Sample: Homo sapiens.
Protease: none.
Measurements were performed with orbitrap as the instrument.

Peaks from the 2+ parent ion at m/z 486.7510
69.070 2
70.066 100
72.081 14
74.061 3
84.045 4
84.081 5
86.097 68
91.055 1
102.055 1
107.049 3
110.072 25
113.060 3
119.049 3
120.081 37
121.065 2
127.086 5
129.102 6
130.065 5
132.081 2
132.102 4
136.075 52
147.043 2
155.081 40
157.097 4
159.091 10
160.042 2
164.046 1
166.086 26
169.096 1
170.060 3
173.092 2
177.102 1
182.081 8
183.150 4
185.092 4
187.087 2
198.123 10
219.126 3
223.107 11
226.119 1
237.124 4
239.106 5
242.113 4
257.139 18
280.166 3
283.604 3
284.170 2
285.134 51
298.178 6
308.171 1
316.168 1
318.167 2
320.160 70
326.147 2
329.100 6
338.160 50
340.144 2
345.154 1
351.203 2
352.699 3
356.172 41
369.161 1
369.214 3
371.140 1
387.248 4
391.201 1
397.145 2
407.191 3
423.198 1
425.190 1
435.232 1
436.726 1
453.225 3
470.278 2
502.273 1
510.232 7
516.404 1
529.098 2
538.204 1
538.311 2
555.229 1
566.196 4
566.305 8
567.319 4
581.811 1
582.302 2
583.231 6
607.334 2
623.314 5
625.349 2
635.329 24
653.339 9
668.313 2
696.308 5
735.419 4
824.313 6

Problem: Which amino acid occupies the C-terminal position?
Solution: The residue is phenylalanine (F).

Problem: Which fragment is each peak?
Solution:
m/z 70.07: Imm-P
m/z 86.10: Imm-L/I
m/z 110.07: Imm-H
m/z 120.08: Imm-F
m/z 127.09: internal PG-CO
m/z 155.08: internal PG
m/z 157.10: internal SP-CO
m/z 166.09: y1
m/z 169.10: internal AP
m/z 185.09: internal SP
m/z 223.11: y2
m/z 242.11: internal SPG
m/z 257.14: a2
m/z 280.17: internal PIS-H2O
m/z 285.13: b2
m/z 298.18: internal PIS
m/z 318.17: b6-H2O++
m/z 320.16: y3
m/z 338.16: b3-H2O
m/z 356.17: b3
m/z 369.21: internal APIS
m/z 407.19: y4
m/z 453.23: b4
m/z 538.31: a5
m/z 566.31: b5
m/z 625.35: a6
m/z 635.33: b6-H2O
m/z 653.34: b6

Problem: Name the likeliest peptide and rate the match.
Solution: HFAPISPGF - firm

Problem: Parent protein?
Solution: Serine/threonine-protein kinase Nek5 (NEK5, Q6P3R8), residues 220 to 228.

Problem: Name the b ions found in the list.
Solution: b2, b3, b4, b5 and b6.